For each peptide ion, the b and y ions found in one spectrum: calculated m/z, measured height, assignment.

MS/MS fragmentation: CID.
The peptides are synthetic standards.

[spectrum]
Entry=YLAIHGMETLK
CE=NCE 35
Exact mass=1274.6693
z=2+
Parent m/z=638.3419
        mz       Int. annotation
================================
   260.197         24       y_2+
   277.155        243       b_2+
   299.671          3      b_5++
   311.167         33      y_5++
   328.182         12      b_6++
   348.192        338       b_3+
   361.245         78       y_3+
   408.208        271      y_7++
   461.276         53       b_4+
   464.750        101      y_8++
   490.287         38       y_4+
   500.268        661      y_9++
   508.747         27      b_9++
   556.810        177     y_10++
   565.289         13     b_10++
   598.335        260       b_5+
   621.328        169       y_5+
   655.356         28       b_6+
   678.349        585       y_6+
   786.397         38       b_7+
   815.408        999       y_7+
   915.439         83       b_8+
   928.492        249       y_8+
   999.529        404       y_9+
  1016.487         41       b_9+
  1112.613         35      y_10+
  1129.571        131      b_10+

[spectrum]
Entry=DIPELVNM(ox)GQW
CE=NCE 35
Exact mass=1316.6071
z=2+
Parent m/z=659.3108
        mz       Int. annotation
================================
   205.097        336       y_1+
   229.118         23       b_2+
   326.171         19       b_3+
   333.156         46       y_2+
   390.177         49       y_3+
   455.214        201       b_4+
   537.213        137       y_4+
   568.298        190       b_5+
   651.255        999       y_5+
   667.366        383       b_6+
   750.324        107       y_6+
   781.409         79       b_7+
   863.408        130       y_7+
   928.444        282       b_8+
   985.466         60       b_9+
   992.451         22       y_8+
  1089.503         60       y_9+
  1113.525        618      b_10+
  1202.587          1      y_10+

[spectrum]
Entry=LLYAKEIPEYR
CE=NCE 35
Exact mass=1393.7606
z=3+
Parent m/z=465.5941
        mz       Int. annotation
================================
   169.595          1      y_2++
   175.119          2       y_1+
   227.175         85       b_2+
   282.642        112      y_4++
   295.189          1      b_5++
   338.182         22       y_2+
   339.184          3      y_5++
   359.710          3      b_6++
   390.239         20       b_3+
   403.706          5      y_6++
   416.252         59      b_7++
   461.276          1       b_4+
   503.272         53      y_8++
   529.300          4      b_9++
   564.278        125       y_4+
   584.803        999      y_9++
   589.371          3       b_5+
   610.832          1     b_10++
   641.346         73     y_10++
   677.362          2       y_5+
   718.413         28       b_6+
   806.404          2       y_6+
   831.497         54       b_7+
   934.499          1       y_7+

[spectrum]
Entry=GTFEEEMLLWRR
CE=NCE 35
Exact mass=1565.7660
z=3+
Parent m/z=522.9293
        mz       Int. annotation
================================
   159.076         20       b_2+
   166.114          1      y_2++
   175.119          2       y_1+
   259.153          3      y_3++
   306.145          3       b_3+
   315.695         11      y_4++
   331.220          1       y_2+
   372.237          7      y_5++
   435.187         12       b_4+
   437.758         21      y_6++
   502.279        276      y_7++
   517.299        382       y_3+
   564.230          4       b_5+
   566.800        131      y_8++
   630.383          4       y_4+
   631.322        228      y_9++
   693.273          2       b_6+
   696.834          3     b_11++
   704.856        999     y_10++
   743.468          1       y_5+
   755.380          1     y_11++
   824.313          1       b_7+
   874.508          1       y_6+
   937.397          2       b_8+
  1050.481          1       b_9+
  1236.561          1      b_10+

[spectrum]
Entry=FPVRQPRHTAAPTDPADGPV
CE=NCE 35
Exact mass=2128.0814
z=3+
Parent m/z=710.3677
        mz       Int. annotation
================================
   215.139         28       y_2+
   245.128          1       b_2+
   272.160         35       y_3+
   344.197          1       b_3+
   387.187         14       y_4+
   441.259          4      b_7++
   458.225          1       y_5+
   500.298          1       b_4+
   509.788          9      b_8++
   555.277        222       y_6+
   560.312          4      b_9++
   624.796          2     y_13++
   628.357          2       b_5+
   631.349        174     b_11++
   670.304         10       y_7+
   679.876         10     b_12++
   702.847          1     y_14++
   725.409          1       b_6+
   730.399         28     b_13++
   751.373          3     y_15++
   771.352          2       y_8+
   787.913        999     b_14++
   815.403          1     y_16++
   836.439         13     b_15++
   868.405         44       y_9+
   871.958        274     b_16++
   881.510          3       b_7+
   893.453          3     y_17++
   929.471        539     b_17++
   939.442         11      y_10+
   942.987          4     y_18++
   957.982        570     b_18++
   991.514          2     y_19++
  1006.508          1     b_19++
  1010.479          1      y_11+
  1018.569          1       b_8+
  1111.527          2      y_12+
  1248.585          1      y_13+
  1261.691          1      b_11+

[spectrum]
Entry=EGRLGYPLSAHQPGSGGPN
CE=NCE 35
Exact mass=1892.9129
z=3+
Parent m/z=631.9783
        mz       Int. annotation
================================
   187.071          3       b_2+
   230.114        116       y_2+
   257.143          5      b_5++
   287.135         57       y_3+
   343.172         10       b_3+
   344.156         42       y_4+
   387.201         42      b_7++
   431.188         28       y_5+
   443.743         64      b_8++
   456.257         12       b_4+
   461.212         28     y_10++
   487.259         67      b_9++
   488.210         22       y_6+
   504.728         34     y_11++
   513.278         86       b_5+
   522.777         74     b_10++
   561.270         14     y_12++
   585.263         87       y_7+
   591.307         60     b_11++
   609.797        127     y_13++
   655.336        164     b_12++
   676.341         36       b_6+
   691.328         15     y_14++
   703.862         29     b_13++
   713.321         11       y_8+
   719.839         23     y_15++
   732.373        102     b_14++
   773.394         11       b_7+
   775.889        234     b_15++
   776.381        234     y_16++
   804.400        324     b_16++
   832.911        999     b_17++
   850.380         40       y_9+
   854.432          7     y_17++
   882.942          5     y_18++
   886.478         42       b_8+
   921.417         44      y_10+
   973.510         12       b_9+
  1008.449         33      y_11+
  1044.547          8      b_10+
  1121.533          2      y_12+
  1181.606          1      b_11+
  1309.665          1      b_12+

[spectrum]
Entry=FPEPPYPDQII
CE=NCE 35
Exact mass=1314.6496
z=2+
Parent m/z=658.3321
        mz       Int. annotation
================================
   245.128        150       b_2+
   245.186        150       y_2+
   373.245         35       y_3+
   374.171        226       b_3+
   471.224         75       b_4+
   488.271         57       y_4+
   568.277         46       b_5+
   585.324        630       y_5+
   731.340        647       b_6+
   748.388         18       y_6+
   828.393        101       b_7+
   845.440         63       y_7+
   942.493        357       y_8+
   943.420        186       b_8+
  1071.478        999       b_9+
  1071.536        999       y_9+
  1184.562        698      b_10+

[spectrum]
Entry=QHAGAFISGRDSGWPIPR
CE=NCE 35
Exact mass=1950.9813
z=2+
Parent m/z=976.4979
        mz       Int. annotation
================================
   337.162          7       b_3+
   385.256          8       y_3+
   394.183          5       b_4+
   435.217          4      b_9++
   465.220         26       b_5+
   482.309        111       y_4+
   513.267         10     b_10++
   542.288         17      y_9++
   612.289         21       b_6+
   614.297         23     b_12++
   614.315         23     y_11++
   668.388         49       y_5+
   725.373         91       b_7+
   725.409         91       y_6+
   735.847         17     b_14++
   744.391         49     y_13++
   779.910         46     y_14++
   784.374         45     b_15++
   808.421         61     y_15++
   812.405        999       b_8+
   812.441        999       y_7+
   840.916         31     b_16++
   843.939        163     y_16++
   869.426         60       b_9+
   889.442         63     b_17++
   912.469        343     y_17++
   927.468        166       y_8+
  1025.528         62      b_10+
  1083.569         13       y_9+
  1140.554        582      b_11+
  1140.591        582      y_10+
  1227.587         32      b_12+
  1227.623         32      y_11+
  1284.608         28      b_13+
  1340.707         18      y_12+
  1470.687        107      b_14+
  1487.775          9      y_13+
  1680.824         42      b_16+
  1686.871          2      y_16+
  1777.877         24      b_17+
  1823.930          2      y_17+

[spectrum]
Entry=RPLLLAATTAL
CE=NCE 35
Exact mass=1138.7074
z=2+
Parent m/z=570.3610
        mz       Int. annotation
================================
   203.139        137       y_2+
   254.161         16       b_2+
   297.210          1      b_5++
   304.187        103       y_3+
   332.729          1      b_6++
   367.245         16       b_3+
   368.247         44      b_7++
   405.234        169       y_4+
   418.771        120      b_8++
   469.295        379      b_9++
   476.271         79       y_5+
   480.329         85       b_4+
   504.814        999     b_10++
   547.309        135       y_6+
   593.413        173       b_5+
   660.393         52       y_7+
   664.450        204       b_6+
   735.488        356       b_7+
   773.477         11       y_8+
   836.535        344       b_8+
   886.561          8       y_9+
   937.583        403       b_9+
  1008.620        208      b_10+